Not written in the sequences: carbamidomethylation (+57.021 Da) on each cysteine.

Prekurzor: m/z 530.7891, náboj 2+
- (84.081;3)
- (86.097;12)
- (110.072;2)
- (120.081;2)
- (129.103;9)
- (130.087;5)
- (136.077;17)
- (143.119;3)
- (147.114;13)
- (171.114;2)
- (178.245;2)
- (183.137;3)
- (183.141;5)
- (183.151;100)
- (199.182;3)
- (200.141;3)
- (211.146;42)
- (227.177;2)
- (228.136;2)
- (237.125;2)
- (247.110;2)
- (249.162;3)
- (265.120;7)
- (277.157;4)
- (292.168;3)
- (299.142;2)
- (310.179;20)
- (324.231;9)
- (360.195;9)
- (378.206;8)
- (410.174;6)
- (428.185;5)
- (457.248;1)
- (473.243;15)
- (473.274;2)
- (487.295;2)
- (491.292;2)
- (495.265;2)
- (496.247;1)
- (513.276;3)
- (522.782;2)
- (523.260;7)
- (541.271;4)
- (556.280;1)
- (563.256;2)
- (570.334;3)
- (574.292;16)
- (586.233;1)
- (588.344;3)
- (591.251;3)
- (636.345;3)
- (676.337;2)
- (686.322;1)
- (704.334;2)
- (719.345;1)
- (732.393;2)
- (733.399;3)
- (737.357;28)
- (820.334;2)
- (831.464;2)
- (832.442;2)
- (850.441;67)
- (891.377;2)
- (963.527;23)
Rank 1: PIIYTYYK - 99%
Modifications: none
Elemental formula: C54H77N9O13
Calculated monoisotopic mass: 1059.5641 Da
Explained intensity: 87%
Bond coverage: 7 of 7
Fragment assignments: 84.081 -> imm(K-17) | 86.097 -> imm(L/I) | 129.103 -> y1-18 | 130.087 -> y1-17 | 136.077 -> imm(Y) | 147.114 -> y1 | 183.151 -> a2 | 199.182 -> internal II-28 | 211.146 -> b2 | 227.177 -> internal II | 237.125 -> internal YT-28 | 247.110 -> internal YT-18 | 249.162 -> internal IY-28 | 265.120 -> internal YT | 277.157 -> internal IY | 292.168 -> y2-18 | 310.179 -> y2 | 324.231 -> b3 | 360.195 -> internal IYT-18 | 378.206 -> internal IYT | 410.174 -> internal YTY-18 | 428.185 -> internal YTY | 473.243 -> y3 | 487.295 -> b4 | 491.292 -> internal IIYT | 541.271 -> internal IYTY | 556.280 -> y4-18 | 570.334 -> b5-18 | 574.292 -> y4 | 588.344 -> b5 | 591.251 -> internal YTYY | 719.345 -> y5-18 | 733.399 -> b6-18 | 737.357 -> y5 | 850.441 -> y6 | 963.527 -> y7

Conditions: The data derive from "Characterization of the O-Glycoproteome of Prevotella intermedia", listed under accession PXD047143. The sample analysed here came from Prevotella intermedia ATCC 25611 = DSM 20706. Digested with trypsin. Which instrument? Orbitrap Fusion Lumos.